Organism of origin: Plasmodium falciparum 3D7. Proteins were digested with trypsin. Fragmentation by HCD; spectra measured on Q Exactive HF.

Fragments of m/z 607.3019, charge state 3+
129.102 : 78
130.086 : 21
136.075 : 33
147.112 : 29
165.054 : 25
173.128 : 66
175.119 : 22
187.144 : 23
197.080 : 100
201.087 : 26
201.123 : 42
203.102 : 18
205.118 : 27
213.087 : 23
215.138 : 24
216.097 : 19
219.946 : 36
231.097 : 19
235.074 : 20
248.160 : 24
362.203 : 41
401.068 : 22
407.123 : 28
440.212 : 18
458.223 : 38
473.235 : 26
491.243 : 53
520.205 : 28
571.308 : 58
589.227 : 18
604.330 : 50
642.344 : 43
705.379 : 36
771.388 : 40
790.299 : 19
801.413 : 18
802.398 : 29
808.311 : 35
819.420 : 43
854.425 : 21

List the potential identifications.
KEAEIAETENTLENTK
Chance of being right: 99%

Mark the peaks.
y1 (147.112), y2 (248.160), y3 (362.203), y4 (491.243), y5 (604.330), y6 (705.379), y7 (819.420), b4 (458.223), b5 (571.308), b6 (642.344), b7 (771.388), y1-H2O (129.102), y1-NH3 (130.086), y4-H2O (473.235), y7-H2O (801.413), y7-NH3 (802.398), b4-H2O (440.212), b8-H2O (854.425), TL-CO internal (187.144), EA internal (201.087), ET-CO internal (203.102), ET-H2O internal (213.087), TL internal (215.138), NT internal (216.097), ET internal (231.097)

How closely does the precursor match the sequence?
The deviation from the calculated m/z of 607.3022 is -0.5 ppm.

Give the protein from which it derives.
Merozoite surface protein 1 (MSP1, Q8I0U8), residues 1117 to 1132.